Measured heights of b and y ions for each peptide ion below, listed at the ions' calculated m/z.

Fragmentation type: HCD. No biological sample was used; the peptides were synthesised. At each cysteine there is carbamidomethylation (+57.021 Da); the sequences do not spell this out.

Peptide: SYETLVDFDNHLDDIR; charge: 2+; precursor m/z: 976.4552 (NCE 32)
175.1190:14% [y1]
251.1026:45% [b2]
288.2030:100% [y2]
380.1452:22% [b3]
403.2299:20% [y3]
481.1929:26% [b4]
518.2569:10% [y4]
572.7727:3% [y9++]
594.2770:8% [b5]
630.2862:6% [y10++]
631.3409:10% [y5]
679.8204:5% [y11++]
693.3454:2% [b6]
736.3624:5% [y12++]
768.3999:12% [y6]
786.8863:5% [y13++]
808.3723:1% [b7]
851.4076:3% [y14++]
882.4428:30% [y7]
997.4697:17% [y8]
1144.5382:30% [y9]
1184.5106:3% [b10]
1259.5651:57% [y10]
1321.5696:1% [b11]
1358.6335:40% [y11]
1471.7175:9% [y12]
1572.7653:7% [y13]
1664.7075:4% [b14]
1701.8079:2% [y14]

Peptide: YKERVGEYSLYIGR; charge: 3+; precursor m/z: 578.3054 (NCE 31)
175.1190:6% [y1]
232.1404:14% [y2]
254.6475:4% [y4++]
289.1583:3% [b4++]
292.1656:6% [b2]
311.1896:3% [y5++]
338.6925:1% [b5++]
345.2245:32% [y3]
421.2082:3% [b3]
431.7245:14% [b7++]
436.2372:1% [y7++]
500.7585:2% [y8++]
508.2878:83% [y4]
513.2562:15% [b8++]
556.7722:22% [b9++]
577.3093:2% [b4]
578.8035:12% [y10++]
613.3142:14% [b10++]
621.3719:32% [y5]
656.8541:11% [y11++]
694.8459:4% [b11++]
708.4039:35% [y6]
721.3754:100% [y12++]
733.3992:2% [b6]
785.4229:38% [y13++]
862.4418:15% [b7]
871.4672:9% [y7]
1025.5051:6% [b8]
1057.5312:2% [y9]
1112.5371:6% [b9]
1156.5997:2% [y10]
1225.6212:4% [b10]

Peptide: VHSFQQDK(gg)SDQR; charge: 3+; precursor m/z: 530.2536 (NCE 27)
175.1190:6% [y1]
237.1346:67% [b2]
300.1505:8% [b5++]
303.1775:93% [y2]
324.1666:8% [b3]
364.1797:3% [b6++]
374.1908:19% [y5++]
418.2045:17% [y3]
421.6932:2% [b7++]
431.7043:12% [y6++]
471.2350:7% [b4]
495.7336:5% [y7++]
505.2365:100% [y4]
542.7621:15% [b8++]
559.7629:8% [y8++]
586.2782:3% [b9++]
599.2936:27% [b5]
633.2971:11% [y9++]
643.7916:28% [b10++]
676.8131:84% [y10++]
707.8209:1% [b11++]
727.3522:13% [b6]
745.3426:15% [y11++]
747.3744:24% [y5]
842.3792:16% [b7]
862.4013:27% [y6]
990.4599:14% [y7]
1118.5184:4% [y8]

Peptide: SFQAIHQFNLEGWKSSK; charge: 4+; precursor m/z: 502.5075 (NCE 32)
147.1128:21% [y1]
225.1396:3% [y4++]
234.1448:10% [y2]
235.1077:34% [b2]
318.1792:2% [y5++]
321.1768:40% [y3]
346.6899:25% [y6++]
363.1663:7% [b3]
411.2112:45% [y7++]
434.2034:10% [b4]
449.2718:30% [y4]
467.7533:21% [y8++]
487.5809:24% [y12+++]
524.7747:9% [y9++]
525.2756:11% [y13+++]
548.9546:16% [y14+++]
591.6408:7% [y15+++]
598.3090:10% [y10++]
635.3511:18% [y5]
662.3383:11% [y11++]
684.3464:2% [b6]
692.3726:100% [y6]
730.8677:26% [y12++]
787.4097:12% [y13++]
821.4152:64% [y7]
822.9283:10% [y14++]
934.4993:21% [y8]
1048.5422:10% [y9]
1073.5164:2% [b9]
1195.6106:6% [y10]
1323.6692:2% [y11]

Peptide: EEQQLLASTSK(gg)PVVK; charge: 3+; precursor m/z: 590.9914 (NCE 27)
147.1128:25% [y1]
173.1284:2% [y3++]
221.6548:2% [y4++]
246.1812:11% [y2]
259.0925:16% [b2]
342.7238:7% [y5++]
345.2496:2% [y3]
386.2398:26% [y6++]
387.1510:6% [b3]
436.7636:48% [y7++]
442.3024:100% [y4]
480.2797:58% [y8++]
515.2096:19% [b4]
515.7982:71% [y9++]
572.3402:56% [y10++]
628.2937:48% [b5]
628.8823:37% [y11++]
692.9116:23% [y12++]
741.3777:21% [b6]
756.9409:14% [y13++]
771.4723:87% [y6]
812.4149:9% [b7]
821.4622:2% [y14++]
872.5200:57% [y7]
959.5520:89% [y8]
1030.5891:67% [y9]
1143.6732:16% [y10]
1256.7572:4% [y11]

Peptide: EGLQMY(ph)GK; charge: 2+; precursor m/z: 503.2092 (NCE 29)
147.1128:5% [y1]
187.0713:15% [b2]
204.1343:18% [y2]
300.1554:3% [b3]
353.6351:6% [y5++]
428.2140:1% [b4]
447.1639:59% [y3]
578.2044:100% [y4]
706.2630:10% [y5]
819.3470:7% [y6]
876.3685:7% [y7]

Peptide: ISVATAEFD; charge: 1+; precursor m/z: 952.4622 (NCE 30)
134.0448:23% [y1]
201.1234:40% [b2]
281.1132:100% [y2]
300.1918:42% [b3]
371.2289:56% [b4]
410.1558:29% [y3]
472.2766:17% [b5]
543.3137:40% [b6]
582.2406:25% [y5]
653.2777:10% [y6]
672.3563:35% [b7]

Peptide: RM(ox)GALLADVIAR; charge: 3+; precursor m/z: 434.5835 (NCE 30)
175.1190:15% [y1]
216.6048:3% [b4++]
246.1561:19% [y2]
329.6889:4% [b6++]
359.2401:56% [y3]
361.1653:9% [b3]
432.2024:23% [b4]
458.3085:47% [y4]
545.2864:100% [b5]
573.3355:85% [y5]
644.3726:72% [y6]
658.3705:41% [b6]
729.4076:4% [b7]
757.4567:8% [y7]
844.4346:19% [b8]

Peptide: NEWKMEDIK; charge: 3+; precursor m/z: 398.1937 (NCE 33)
147.1128:80% [y1]
244.0928:6% [b2]
260.1969:100% [y2]
375.2238:15% [y3]
382.2046:12% [y6++]
430.1721:1% [b3]
475.2442:3% [y7++]
504.2664:12% [y4]
635.3069:33% [y5]
763.4019:13% [y6]